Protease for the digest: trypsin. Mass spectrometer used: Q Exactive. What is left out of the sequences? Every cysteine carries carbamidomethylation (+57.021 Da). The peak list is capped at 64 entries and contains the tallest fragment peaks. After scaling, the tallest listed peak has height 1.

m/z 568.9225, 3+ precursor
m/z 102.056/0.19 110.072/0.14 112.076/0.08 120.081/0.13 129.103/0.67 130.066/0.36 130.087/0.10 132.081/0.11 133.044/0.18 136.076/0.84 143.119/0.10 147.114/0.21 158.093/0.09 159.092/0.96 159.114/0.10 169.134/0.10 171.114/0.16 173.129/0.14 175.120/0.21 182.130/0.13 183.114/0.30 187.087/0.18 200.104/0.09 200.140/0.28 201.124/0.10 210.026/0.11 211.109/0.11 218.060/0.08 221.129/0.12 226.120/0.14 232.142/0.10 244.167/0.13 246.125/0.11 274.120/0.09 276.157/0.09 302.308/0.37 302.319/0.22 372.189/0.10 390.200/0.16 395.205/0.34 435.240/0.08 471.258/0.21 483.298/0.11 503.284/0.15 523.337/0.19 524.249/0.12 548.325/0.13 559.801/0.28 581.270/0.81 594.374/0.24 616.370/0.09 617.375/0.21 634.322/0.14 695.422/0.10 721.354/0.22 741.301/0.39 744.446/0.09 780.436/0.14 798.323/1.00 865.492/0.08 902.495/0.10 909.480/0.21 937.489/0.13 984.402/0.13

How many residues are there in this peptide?
Number of residues: 14.

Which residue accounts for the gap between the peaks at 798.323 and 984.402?
With a residue mass of 186.079, tryptophan (W) matches the gap of 186.079.

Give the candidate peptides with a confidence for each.
NKEVYSWGCGEYGR
Conf.: secure

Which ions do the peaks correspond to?
175.120 = y_1 +R, 232.142 = y_2 +G, 395.205 = y_3 +Y, 524.249 = y_4 +E, 581.270 = y_5 +G, 741.301 = y_6 +C, 798.323 = y_7 +G, 984.402 = y_8 +W, 372.189 = b_3 +NKE, 471.258 = b_4 +V, 634.322 = b_5 +Y, 721.354 = b_6 +S, 158.093 = y_1-NH3, 226.120 = b_2-NH3, 218.060 = internal GC, 246.125 = internal SW-CO, 274.120 = internal SW, 102.056 = E immonium, 133.044 = C(cam) immonium, 136.076 = Y immonium, 159.092 = W immonium

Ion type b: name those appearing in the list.
b3, b4, b5 and b6.

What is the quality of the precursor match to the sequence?
Calc. m/z 568.9193, error +5.5 ppm.

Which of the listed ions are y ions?
y1, y2, y3, y4, y5, y6, y7 and y8.